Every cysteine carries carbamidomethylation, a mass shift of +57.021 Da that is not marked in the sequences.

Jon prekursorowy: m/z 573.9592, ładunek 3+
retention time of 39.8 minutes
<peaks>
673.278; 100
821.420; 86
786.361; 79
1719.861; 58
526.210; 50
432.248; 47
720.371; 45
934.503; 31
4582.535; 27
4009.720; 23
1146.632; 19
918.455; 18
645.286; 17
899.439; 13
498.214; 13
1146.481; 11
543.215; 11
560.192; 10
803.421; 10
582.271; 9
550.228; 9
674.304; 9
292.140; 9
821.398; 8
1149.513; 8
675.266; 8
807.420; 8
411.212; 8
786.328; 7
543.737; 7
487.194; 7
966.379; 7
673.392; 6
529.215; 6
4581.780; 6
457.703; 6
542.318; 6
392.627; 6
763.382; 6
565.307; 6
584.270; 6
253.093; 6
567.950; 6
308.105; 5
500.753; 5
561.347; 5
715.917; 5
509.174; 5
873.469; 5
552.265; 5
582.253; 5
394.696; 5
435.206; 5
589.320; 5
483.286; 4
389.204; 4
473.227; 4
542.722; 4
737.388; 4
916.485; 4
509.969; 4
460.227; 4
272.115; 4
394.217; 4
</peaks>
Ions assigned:
  432.248 y4+
  720.371 y6+ +CK
  821.420 y7+ +T
  411.212 y7++
  934.503 y8+ +I
  253.093 b2+ +HD
  526.210 b4+ +IC
  673.278 b5+ +F
  786.361 b6+ +L
  899.439 b7+ +I
  500.753 b8++ +T
  916.485 y8-H2O+
  589.320 y10-NH3++
  498.214 a4+
  645.286 a5+
  567.950 prec-H2O+++
  1719.861 prec+
  308.105 int(CF)
Possible sequences:
  HDICFLITCKPSTK	99%
PTMs: only the fixed ones
Chemical formula: C75H122N20O22S2
Matched intensity: 62%
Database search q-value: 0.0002

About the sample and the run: Source species: Adineta vaga. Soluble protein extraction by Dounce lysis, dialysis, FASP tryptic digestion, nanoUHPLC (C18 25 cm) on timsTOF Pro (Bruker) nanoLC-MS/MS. Experimental condition: material: whole animal soluble protein extract. Digestion protease: trypsin. MS used: timsTOF Pro.